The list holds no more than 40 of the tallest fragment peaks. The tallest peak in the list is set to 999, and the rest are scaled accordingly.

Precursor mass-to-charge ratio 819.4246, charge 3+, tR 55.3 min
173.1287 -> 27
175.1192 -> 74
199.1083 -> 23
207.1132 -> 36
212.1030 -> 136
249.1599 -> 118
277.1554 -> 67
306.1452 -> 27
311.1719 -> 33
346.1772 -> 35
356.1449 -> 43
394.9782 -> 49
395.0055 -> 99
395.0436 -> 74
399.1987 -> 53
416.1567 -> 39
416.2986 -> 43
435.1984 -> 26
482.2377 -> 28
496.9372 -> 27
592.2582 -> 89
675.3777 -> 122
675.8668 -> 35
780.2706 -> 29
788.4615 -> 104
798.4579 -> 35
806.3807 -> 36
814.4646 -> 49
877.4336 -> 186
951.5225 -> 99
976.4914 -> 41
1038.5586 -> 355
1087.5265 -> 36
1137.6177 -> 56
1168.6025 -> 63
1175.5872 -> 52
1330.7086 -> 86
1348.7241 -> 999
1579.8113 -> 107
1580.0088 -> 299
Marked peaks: y1 175.1192 | int. PN 212.1030 | a2 249.1599 | b2 277.1554 | int. SFA 306.1452 | int. VPN 311.1719 | b3-H2O 346.1772 | int. QNGV 399.1987 | y3 416.2986 | y6 675.3777 | y7 788.4615 | y8 951.5225 | y9 1038.5586 | y10 1137.6177 | y12-H2O 1330.7086 | y12 1348.7241
Assignment: LYSFAQQNGVPNVSYISGDKIR
Reliability: good, 90%
Modified residues: none
Formula: C110H170N30O34
Precursor error: +1.0 ppm
Intensity explained: 61%
Cleavages seen: 9 of 21
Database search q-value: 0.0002
Protein: L-2-hydroxyglutarate dehydrogenase, mitochondrial (G4LWL6)
Residues: 130-151
Precursor neutral mass: 2455.252 Da
Order taken from the database: L1-Y2, S3-V10, P11-N12, S17-D19, K20-I21

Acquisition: The material is from Schistosoma mansoni. Proteolysis was carried out with trypsin.